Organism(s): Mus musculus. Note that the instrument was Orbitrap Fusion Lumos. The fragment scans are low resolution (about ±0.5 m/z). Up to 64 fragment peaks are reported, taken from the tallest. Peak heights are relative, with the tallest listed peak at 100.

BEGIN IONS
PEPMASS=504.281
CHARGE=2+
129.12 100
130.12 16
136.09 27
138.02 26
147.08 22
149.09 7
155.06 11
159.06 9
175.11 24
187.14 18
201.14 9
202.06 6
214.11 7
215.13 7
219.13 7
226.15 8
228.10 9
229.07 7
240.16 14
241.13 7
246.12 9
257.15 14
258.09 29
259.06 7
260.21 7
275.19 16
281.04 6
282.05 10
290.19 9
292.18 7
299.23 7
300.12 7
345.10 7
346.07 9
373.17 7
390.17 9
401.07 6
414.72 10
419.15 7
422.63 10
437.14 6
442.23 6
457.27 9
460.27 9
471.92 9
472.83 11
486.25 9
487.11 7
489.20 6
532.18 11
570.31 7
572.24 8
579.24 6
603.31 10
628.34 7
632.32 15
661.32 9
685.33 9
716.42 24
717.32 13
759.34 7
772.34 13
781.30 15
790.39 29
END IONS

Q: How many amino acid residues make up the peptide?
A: The peptide has 8 residues.

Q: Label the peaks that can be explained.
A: 129.12 [y1-H2O] | 147.08 [y1] | 257.15 [y2-H2O] | 258.09 [y2-NH3] | 275.19 [y2 or b2-NH3] | 292.18 [b2] | 373.17 [y3-NH3] | 390.17 [y3] | 489.20 [y4] | 603.31 [y5] | 716.42 [y6] | 717.32 [y6 iso1]

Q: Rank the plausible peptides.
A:
1) YKLNVDQK (confidence 90%)
2) (ac)-YAGLAKSQK (confidence 5%)